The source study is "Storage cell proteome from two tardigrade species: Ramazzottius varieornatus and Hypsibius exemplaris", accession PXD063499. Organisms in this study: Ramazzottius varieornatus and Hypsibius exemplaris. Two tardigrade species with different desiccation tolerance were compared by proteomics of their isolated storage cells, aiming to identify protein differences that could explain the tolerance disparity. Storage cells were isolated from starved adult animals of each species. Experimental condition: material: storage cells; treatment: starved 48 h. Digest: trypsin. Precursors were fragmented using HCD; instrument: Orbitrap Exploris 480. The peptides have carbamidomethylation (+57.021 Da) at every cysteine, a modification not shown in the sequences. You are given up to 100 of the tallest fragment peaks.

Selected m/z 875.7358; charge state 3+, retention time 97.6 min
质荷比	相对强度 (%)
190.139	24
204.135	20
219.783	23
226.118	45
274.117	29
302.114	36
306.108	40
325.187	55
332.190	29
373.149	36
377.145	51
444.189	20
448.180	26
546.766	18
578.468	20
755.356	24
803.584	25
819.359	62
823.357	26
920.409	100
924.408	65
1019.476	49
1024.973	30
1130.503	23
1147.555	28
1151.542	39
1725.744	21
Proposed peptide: DW[Trp->Kynurenin]AAEPQVSTNQFQVTGEDWQGK (0.35)
Assignments: 204.135 (y2), 226.118 (internal PQ), 274.117 (internal DW-CO), 302.114 (internal DW), 306.108 (b2), 325.187 (internal PQV), 332.190 (y3), 377.145 (b3), 448.180 (b4), 819.359 (y7), 920.409 (y8), 1019.476 (y9), 1024.973 (y18^2+), 1130.503 (y10-NH3), 1151.542 (y21-H2O^2+)